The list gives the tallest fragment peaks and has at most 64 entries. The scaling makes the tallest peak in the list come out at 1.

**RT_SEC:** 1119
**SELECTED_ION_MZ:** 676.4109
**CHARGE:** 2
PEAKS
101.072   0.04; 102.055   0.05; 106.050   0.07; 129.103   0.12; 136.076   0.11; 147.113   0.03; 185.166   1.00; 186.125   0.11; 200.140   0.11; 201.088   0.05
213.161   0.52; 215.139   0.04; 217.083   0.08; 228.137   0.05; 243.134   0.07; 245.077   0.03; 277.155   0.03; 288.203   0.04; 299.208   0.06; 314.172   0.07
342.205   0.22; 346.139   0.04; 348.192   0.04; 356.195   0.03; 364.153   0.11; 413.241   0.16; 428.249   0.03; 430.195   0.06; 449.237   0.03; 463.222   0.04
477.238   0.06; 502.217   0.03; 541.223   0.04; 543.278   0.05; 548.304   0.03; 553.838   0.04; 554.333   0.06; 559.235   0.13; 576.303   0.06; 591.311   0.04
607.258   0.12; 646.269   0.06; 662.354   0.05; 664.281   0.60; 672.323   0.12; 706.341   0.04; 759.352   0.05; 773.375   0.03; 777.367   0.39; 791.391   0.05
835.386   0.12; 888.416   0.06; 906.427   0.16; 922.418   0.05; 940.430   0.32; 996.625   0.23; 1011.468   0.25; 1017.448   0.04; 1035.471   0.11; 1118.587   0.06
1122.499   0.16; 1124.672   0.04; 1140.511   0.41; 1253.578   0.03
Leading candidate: NIQPLGDRVVIK
Certainty: very likely
Alternative assignments: none
Modified residues: none; Calculated mass: 1350.7983 Da; Mass error: +6.6 ppm; Matched intensity: 10%; Source protein: Co-chaperonin GroES (groES, A0A8S0XB40); Protein's organism: Acididesulfobacillus acetoxydans; Order not shown by the fragments: N1-I2, P4-I11
Assigned peaks: 147.113 (y1), 996.625 (y9), 1124.672 (y10), 228.137 (b2), 356.195 (b3), 129.103 (y1-18), 553.838 (y10-18^2), 554.333 (y10-17^2), 200.140 (a2), 101.072 (imm Q)
Probable co-eluting peptide: VIEAYLGKEDES, 2+, precursor 676.84. Ions: 106.050 (y1), 213.161 (b2), 342.205 (b3), 413.241 (b4), 576.303 (b5), 607.258 (y5), 664.281 (y6), 777.367 (y7), 940.430 (y8), 1011.468 (y9), 1140.511 (y10)

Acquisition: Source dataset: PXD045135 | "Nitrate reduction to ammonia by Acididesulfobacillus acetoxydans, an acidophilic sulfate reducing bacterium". The sample derives from Acididesulfobacillus acetoxydans. Experimental condition: strain: DSM 29876; material: cells; medium: anoxic basal medium with glycerol and yeast extract; time: mid-exponential phase; treatment: nitrate as electron acceptor (20 mM nitrate). The digestion used trypsin. The instrument in this experiment was Orbitrap Exploris 480; ions were fragmented by HCD.